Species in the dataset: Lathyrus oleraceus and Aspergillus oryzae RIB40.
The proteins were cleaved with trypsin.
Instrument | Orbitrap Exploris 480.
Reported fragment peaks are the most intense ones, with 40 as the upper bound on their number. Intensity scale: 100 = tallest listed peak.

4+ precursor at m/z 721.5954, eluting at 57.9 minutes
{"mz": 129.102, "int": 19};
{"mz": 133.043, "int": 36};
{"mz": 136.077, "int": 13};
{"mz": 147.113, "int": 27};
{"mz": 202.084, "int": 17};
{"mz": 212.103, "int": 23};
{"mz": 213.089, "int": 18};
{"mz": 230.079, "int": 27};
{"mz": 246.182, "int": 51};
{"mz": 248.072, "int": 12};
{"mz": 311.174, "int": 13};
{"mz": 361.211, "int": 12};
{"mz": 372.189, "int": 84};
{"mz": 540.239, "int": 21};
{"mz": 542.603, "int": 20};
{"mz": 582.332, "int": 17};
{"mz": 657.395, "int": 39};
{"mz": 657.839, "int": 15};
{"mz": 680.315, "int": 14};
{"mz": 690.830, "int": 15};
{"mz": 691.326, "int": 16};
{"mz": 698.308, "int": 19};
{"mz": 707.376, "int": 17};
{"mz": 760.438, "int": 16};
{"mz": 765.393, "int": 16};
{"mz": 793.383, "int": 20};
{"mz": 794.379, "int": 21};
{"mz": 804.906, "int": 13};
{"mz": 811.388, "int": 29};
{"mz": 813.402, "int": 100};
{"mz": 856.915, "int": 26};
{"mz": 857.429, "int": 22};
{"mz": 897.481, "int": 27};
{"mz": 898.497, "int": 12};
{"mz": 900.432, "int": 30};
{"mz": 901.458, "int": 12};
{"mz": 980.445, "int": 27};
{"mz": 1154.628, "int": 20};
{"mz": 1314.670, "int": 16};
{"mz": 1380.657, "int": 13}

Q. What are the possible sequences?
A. NDPNVGTIIC[Carbamidomethyl]SSPDVC[Carbamidomethyl]SGIHATNIDVK - 99%

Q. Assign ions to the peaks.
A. 147.11 [y1], 246.18 [y2], 361.21 [y3], 897.48 [y8], 1154.63 [y11], 1314.67 [y12], 657.84 [y12++], 813.40 [y15++], 542.60 [y15+++], 856.92 [y16++], 900.43 [y17++], 980.45 [y18++], 230.08 [b2], 540.24 [b5], 698.31 [b7], 811.39 [b8], 129.10 [y1-H2O], 793.38 [b8-H2O], 794.38 [b8-NH3], 202.08 [a2], 212.10 [internal-PN], 213.09 [internal-DP], 248.07 [internal-C[Carbamidomethyl]S], 311.17 [internal-PNV], 372.19 [internal-NVGT], 133.04 [Imm-C(cam)]

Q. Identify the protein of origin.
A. galacturonan 1,4-alpha-galacturonidase (AO090026000784, Q2UE27, Aspergillus oryzae), residues 163 to 189.

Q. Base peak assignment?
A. The identity of the m/z 813.402 peak is y15++: the last 15 residues (PDVCSGIHATNIDVK), charge 2+.

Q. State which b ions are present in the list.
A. b2, b5, b7 and b8.

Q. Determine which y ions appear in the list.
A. y1, y2, y3, y8, y11, y12, y15, y16, y17 and y18.